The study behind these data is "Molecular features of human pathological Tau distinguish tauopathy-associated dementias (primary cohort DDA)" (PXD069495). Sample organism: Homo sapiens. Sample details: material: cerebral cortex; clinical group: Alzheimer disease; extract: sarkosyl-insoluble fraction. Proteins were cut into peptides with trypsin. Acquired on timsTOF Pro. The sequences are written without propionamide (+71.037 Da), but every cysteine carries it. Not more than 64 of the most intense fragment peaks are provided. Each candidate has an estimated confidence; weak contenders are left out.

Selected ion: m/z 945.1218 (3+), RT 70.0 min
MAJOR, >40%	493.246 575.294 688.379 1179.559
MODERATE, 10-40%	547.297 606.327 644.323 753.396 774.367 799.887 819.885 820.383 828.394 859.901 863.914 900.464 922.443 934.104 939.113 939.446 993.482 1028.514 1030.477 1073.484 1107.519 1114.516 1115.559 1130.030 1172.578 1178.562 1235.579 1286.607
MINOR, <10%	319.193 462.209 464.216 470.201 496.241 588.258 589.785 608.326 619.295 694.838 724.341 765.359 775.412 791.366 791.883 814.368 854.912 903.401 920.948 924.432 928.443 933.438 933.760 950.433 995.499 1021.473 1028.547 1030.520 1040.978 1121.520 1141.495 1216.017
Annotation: 493.25 = y4, 1179.56 = b12 13C, 753.40 = y6, 1178.56 = b12, 900.46 = y7, 828.39 = y15++, 606.33 = y5, 1235.58 = b13, 799.89 = y14++, 939.45 = prec-NH3+++, 774.37 = b16++, 1172.58 = y10, 820.38 = y15-NH3++ 13C, 1286.61 = y11, 993.48 = b10, 1107.52 = b11, 863.91 = y16++, 922.44 = b9, 939.11 = prec-H2O+++, 1115.56 = y9, 1114.52 = b22++, 819.89 = y15-NH3++, 859.90 = b18++, 1028.51 = y8, 854.91 = y16-H2O++, 319.19 = y3, 1040.98 = b21++, 589.79 = b12++, 920.95 = y17++, 765.36 = b16-H2O++, 791.37 = y14-NH3++
Suggested sequence: HTGPGILS[+27.9949]MANAGPNTNGSQFFICTAK (confidence 40%) / HT[+27.9949]GPGILSMANAGPNTNGSQFFICTAK (confidence 15%) / something unlisted (confidence 45%)